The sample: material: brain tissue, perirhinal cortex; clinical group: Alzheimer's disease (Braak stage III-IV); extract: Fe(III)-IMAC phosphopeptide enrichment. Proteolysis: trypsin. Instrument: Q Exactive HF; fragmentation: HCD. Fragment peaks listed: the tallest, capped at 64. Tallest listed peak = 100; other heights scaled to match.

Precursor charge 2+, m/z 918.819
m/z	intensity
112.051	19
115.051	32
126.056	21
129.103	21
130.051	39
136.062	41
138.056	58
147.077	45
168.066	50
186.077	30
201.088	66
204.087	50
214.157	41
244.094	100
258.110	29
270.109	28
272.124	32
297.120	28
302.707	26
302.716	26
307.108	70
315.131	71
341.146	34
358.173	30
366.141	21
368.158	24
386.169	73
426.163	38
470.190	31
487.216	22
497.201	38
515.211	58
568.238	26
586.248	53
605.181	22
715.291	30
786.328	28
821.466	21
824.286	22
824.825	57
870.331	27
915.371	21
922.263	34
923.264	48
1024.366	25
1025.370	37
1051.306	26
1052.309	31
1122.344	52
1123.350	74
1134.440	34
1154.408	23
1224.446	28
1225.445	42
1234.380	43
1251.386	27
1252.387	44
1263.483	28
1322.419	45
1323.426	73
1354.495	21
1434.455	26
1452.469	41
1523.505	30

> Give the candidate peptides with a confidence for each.
GGEAAEAEAEKC[+57.0215]S[+79.9663]C[+57.0215]C[+57.0215]Q
ID confidence: secure

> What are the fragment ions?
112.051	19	?
115.051	32	b2
126.056	21	?
129.103	21	?
130.051	39	y1-NH3
136.062	41	?
138.056	58	?
147.077	45	y1
168.066	50	?
186.077	30	?
201.088	66	EA internal
204.087	50	?
214.157	41	?
244.094	100	b3
258.110	29	GEA internal
270.109	28	?
272.124	32	EAA internal
297.120	28	b4-H2O
302.707	26	?
302.716	26	?
307.108	70	y2
315.131	71	b4
341.146	34	?
358.173	30	a5
366.141	21	?
368.158	24	b5-H2O
386.169	73	b5
426.163	38	?
470.190	31	?
487.216	22	a6
497.201	38	b6-H2O
515.211	58	b6
568.238	26	b7-H2O
586.248	53	b7
605.181	22	?
715.291	30	b8
786.328	28	b9
821.466	21	?
824.286	22	y6-H3PO4
824.825	57	?
870.331	27	?
915.371	21	b10
922.263	34	y6
923.264	48	?
1024.366	25	y8-H3PO4
1025.370	37	?
1051.306	26	y7
1052.309	31	y7 iso1
1122.344	52	y8
1123.350	74	?
1134.440	34	?
1154.408	23	?
1224.446	28	y10-H3PO4
1225.445	42	y10-H3PO4 iso1
1234.380	43	?
1251.386	27	y9
1252.387	44	?
1263.483	28	?
1322.419	45	y10
1323.426	73	y10 iso1
1354.495	21	?
1434.455	26	?
1452.469	41	?
1523.505	30	?